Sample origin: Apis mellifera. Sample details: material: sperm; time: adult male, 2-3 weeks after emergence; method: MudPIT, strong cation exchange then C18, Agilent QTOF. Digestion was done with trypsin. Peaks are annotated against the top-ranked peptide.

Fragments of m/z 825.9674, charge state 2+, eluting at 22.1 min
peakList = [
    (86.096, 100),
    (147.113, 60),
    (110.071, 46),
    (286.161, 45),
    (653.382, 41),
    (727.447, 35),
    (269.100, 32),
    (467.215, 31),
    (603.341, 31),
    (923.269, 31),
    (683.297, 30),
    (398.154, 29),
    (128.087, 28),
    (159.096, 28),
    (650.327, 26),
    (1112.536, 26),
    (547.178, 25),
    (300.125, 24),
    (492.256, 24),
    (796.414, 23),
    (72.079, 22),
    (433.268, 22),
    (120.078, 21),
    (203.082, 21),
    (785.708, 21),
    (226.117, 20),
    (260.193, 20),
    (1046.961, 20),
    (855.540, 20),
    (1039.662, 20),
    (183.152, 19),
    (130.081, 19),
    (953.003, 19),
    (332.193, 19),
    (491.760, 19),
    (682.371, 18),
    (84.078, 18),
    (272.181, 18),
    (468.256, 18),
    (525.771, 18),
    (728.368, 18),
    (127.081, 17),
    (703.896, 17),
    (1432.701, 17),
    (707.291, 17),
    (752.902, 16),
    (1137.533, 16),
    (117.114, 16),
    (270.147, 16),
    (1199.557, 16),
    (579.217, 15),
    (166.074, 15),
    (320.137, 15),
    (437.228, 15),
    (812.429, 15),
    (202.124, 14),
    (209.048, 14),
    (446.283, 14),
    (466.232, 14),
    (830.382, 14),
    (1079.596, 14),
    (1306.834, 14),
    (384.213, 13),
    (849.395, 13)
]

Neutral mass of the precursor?
In daltons, 1649.920, from (m/z − 1.00728) × 2.

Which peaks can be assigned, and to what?
y1 +K 147.113 | y2 +L 260.193 | y3 +W 446.283 | y6 +PLA 727.447 | y7 +K 855.540 | y9 +AI 1039.662 | y11^2+ +HE 653.382 | b6 683.297 | b7 +I 796.414 | b11^2+ 603.341 | b13^2+ +WL 752.902 | y1-NH3 130.081 | internal MHE 398.154 | internal PLAW 468.256 | immonium K-NH3 84.078 | immonium L/I 86.096 | immonium H 110.071

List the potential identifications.
LTMHEAIKPLAWLK (confidence 99%)

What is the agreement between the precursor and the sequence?
From the calculated m/z, 825.9736, an error of -7.6 ppm follows.

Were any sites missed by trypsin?
Zero.